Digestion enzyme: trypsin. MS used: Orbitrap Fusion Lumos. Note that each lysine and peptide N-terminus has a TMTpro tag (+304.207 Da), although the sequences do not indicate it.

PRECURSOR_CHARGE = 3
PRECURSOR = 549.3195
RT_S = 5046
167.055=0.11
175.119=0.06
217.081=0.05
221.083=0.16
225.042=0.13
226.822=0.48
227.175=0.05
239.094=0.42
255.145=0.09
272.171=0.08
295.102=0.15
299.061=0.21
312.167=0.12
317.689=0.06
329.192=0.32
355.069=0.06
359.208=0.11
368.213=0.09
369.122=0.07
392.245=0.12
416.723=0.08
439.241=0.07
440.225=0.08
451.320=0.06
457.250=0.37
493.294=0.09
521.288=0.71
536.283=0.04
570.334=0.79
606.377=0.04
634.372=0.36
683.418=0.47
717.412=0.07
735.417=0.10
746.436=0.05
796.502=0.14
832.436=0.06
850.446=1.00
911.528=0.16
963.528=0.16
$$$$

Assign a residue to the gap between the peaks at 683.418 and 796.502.
Taking the difference yields 113.084, in agreement with leucine or isoleucine (L/I), residue mass 113.084.

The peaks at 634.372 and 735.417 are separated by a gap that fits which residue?
They sit 101.045 apart, and that matches threonine (T) (residue mass 101.048).

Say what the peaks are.
175.119: y1 +R; 272.171: y2 +P; 329.192: y3 +G; 457.250: y4 +Q; 570.334: y5 +L; 683.418: y6 +L; 796.502: y7 +L; 911.528: y8 +D; 392.245: b1 +S; 521.288: b2 +E; 634.372: b3 +L; 735.417: b4 +T; 850.446: b5 +D; 963.528: b6 +L; 255.145: y2-NH3; 312.167: y3-NH3; 439.241: y4-H2O; 440.225: y4-NH3; 717.412: b4-H2O; 832.436: b5-H2O; 493.294: a2; 606.377: a3; 217.081: int. TD; 227.175: int. LL

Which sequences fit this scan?
SELTDLLLQGPR (0.99)

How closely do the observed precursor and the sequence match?
The calculated m/z is 549.3197, so the error is -0.3 ppm.

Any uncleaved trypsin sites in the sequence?
There are none.

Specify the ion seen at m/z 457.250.
Peak m/z 457.250 -> y4: the last 4 residues (QGPR), charge 1+.

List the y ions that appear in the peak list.
y1, y2, y3, y4, y5, y6, y7 and y8.